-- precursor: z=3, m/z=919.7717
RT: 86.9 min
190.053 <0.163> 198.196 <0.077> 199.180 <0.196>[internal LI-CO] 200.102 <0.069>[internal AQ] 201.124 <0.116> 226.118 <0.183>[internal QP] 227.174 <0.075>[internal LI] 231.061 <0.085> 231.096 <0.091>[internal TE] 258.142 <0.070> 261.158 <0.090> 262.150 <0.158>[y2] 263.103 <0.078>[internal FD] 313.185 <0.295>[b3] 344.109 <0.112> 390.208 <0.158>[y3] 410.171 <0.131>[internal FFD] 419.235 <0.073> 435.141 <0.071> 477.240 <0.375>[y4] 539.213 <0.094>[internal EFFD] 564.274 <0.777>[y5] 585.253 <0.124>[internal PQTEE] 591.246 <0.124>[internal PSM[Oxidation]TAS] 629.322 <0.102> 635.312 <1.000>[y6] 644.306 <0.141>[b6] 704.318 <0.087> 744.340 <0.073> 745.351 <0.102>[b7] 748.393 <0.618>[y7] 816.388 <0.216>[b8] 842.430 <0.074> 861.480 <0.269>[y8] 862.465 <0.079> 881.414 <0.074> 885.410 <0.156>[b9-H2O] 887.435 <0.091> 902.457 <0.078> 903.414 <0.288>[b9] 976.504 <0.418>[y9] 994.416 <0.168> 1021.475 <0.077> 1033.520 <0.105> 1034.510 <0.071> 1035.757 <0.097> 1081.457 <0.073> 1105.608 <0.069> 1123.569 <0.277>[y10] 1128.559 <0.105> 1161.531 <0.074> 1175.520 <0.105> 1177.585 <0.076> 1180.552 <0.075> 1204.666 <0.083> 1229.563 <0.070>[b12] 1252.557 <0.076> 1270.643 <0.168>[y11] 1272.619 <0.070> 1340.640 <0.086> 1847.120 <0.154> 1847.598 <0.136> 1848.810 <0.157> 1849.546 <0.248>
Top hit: IAQPSM[Oxidation]TASPQTEEFFDLIASSQSR
Certainty: confident, 99%
Modifications: oxidation on M6; Elemental formula: C118H185N31O43S; Calculated mass: 2756.2963 Da; Mass error: -1.1 ppm; Matched intensity: 65%; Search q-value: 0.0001; Protein: G-protein-signaling modulator 1 (GPSM1, Q86YR5); Position in protein: 537-561; Taxon: Homo sapiens; Observed mass: 2756.293 Da; Residues whose order the peaks leave open: I1-Q3, P4-M6, P10-T12, S24-R25

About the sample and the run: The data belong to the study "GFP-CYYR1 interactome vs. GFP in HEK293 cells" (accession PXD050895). The sample derives from Homo sapiens. The sample: strain: HEK293; material: cell lysate; extract: GFP-Trap affinity pull-down. The enzyme used for digestion was trypsin. The spectra come from Q Exactive HF-X, and fragmentation was by HCD.